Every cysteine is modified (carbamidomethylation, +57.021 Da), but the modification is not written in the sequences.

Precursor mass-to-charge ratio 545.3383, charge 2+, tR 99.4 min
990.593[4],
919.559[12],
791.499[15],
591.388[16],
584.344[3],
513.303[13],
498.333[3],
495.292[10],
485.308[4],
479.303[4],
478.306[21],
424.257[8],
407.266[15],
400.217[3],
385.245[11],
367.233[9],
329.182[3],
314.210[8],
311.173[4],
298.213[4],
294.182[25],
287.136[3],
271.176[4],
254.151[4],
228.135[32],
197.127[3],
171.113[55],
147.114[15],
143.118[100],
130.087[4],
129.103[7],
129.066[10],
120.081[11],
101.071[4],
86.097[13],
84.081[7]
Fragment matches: 147.114 (y1+), 294.182 (y2+), 407.266 (y3+), 478.306 (y4+), 591.388 (y5+), 791.499 (y7+), 919.559 (y9+), 990.593 (y10+), 171.113 (b2+), 228.135 (b3+), 129.103 (y1-H2O+), 130.087 (y1-NH3+), 143.118 (a2+), 101.071 (int(AG-CO)), 129.066 (int(AG)), 287.136 (int(AGAS)), 298.213 (int(LLA)), 314.210 (int(SLL)), 329.182 (int(GASL)), 385.245 (int(ASLL)), 84.081 (imm. K-NH3), 86.097 (imm. L/I), 120.081 (imm. F)
Peptide call: VAGASLLALFK
Assignment confidence: very high
Alternatives: none found
Mods: none; Precursor mass error: +2.4 ppm; Share of listed intensity explained: 84%; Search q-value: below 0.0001; Source protein: Ribosomal protein RPS23 (BN1205_025830, B9PHL8); Protein's organism: Toxoplasma gondii; Measured neutral mass: 1088.662 Da

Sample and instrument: Source organism: Toxoplasma gondii RH. Recorded for this sample: strain: RH; material: tachyzoites (purified from human foreskin fibroblasts); treatment: biotin 160 µM; time: 18 h; medium: D10 medium on human foreskin fibroblasts; extract: streptavidin pull-down of biotinylated proteins, on-bead trypsin digest. enzyme=trypsin. Acquisition instrument: Q Exactive.